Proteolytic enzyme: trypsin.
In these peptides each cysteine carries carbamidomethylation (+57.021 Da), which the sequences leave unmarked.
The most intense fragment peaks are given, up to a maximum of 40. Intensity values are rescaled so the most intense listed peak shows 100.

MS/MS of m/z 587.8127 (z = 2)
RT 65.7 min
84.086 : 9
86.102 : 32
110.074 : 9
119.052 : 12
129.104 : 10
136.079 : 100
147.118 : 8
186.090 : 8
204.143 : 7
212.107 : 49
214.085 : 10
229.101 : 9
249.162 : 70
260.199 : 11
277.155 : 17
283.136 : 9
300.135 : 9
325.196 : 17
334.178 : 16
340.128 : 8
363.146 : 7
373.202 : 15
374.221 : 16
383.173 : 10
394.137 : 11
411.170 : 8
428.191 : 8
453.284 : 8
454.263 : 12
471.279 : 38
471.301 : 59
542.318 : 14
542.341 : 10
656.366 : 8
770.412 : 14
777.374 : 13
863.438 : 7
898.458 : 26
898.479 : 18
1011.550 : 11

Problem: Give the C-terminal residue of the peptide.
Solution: Lysine [K].

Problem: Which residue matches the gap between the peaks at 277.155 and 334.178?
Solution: The match is glycine (G): gap 57.023, residue mass 57.021.

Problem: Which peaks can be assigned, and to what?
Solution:
y2 260.199
y4 471.301
y6 656.366
y7 770.412
y9 898.479
y10 1011.550
b2 277.155
b3 334.178
y1-H2O 129.104
y4-H2O 453.284
y4-NH3 454.263
a2 249.162

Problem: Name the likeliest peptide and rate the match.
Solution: YLGANNAPNLK - 99%